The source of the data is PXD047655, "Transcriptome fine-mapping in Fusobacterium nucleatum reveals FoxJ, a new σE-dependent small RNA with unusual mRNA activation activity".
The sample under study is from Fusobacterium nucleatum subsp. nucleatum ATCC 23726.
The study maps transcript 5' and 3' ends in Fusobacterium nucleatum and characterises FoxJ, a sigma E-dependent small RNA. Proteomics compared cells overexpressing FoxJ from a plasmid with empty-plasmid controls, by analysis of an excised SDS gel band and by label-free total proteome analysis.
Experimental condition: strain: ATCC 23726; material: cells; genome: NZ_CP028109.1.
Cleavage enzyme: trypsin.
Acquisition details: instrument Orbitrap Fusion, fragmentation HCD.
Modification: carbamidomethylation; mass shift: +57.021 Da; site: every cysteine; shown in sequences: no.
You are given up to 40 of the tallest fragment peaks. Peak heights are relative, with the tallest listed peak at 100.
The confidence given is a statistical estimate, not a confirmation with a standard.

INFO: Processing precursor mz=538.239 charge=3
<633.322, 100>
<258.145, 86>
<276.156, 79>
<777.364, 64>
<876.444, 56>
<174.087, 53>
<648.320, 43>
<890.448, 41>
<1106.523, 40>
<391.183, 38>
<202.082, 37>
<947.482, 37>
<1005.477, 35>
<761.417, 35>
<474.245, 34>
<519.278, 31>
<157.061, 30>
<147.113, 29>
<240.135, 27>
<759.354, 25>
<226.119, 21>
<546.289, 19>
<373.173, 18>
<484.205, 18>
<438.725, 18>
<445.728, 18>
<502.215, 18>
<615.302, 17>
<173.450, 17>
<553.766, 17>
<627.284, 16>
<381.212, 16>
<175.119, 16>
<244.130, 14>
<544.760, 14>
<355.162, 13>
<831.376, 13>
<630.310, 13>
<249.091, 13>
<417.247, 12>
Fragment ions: 147.11 = y1+ +K, 276.16 = y2+ +E, 391.18 = y3+ +D, 519.28 = y4+ +K, 648.32 = y5+ +E, 777.36 = y6+ +E, 890.45 = y7+ +I, 445.73 = y7++, 1005.48 = y8+ +D, 1106.52 = y9+ +T, 553.77 = y9++, 627.28 = y10++ +M(+15.99), 202.08 = b2+ +NS, 258.15 = y2-H2O+, 373.17 = y3-H2O+, 630.31 = y5-H2O+, 759.35 = y6-H2O+, 544.76 = y9-H2O++, 174.09 = a2+, 244.13 = internal KD, 249.09 = internal TM(+15.99), 502.22 = internal EEKD
Sequences that fit:
#1 NSGTM(+15.99)TDIEEKDEK	99%
Elemental formula: C63H105N17O30S
Share of listed intensity explained: 60%
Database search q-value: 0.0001
Source protein: Fusobacterium outer membrane protein family (HMPREF0397_1154, D5RD69)
Species: Fusobacterium nucleatum
Order taken from the database: N1-S2, G3-T4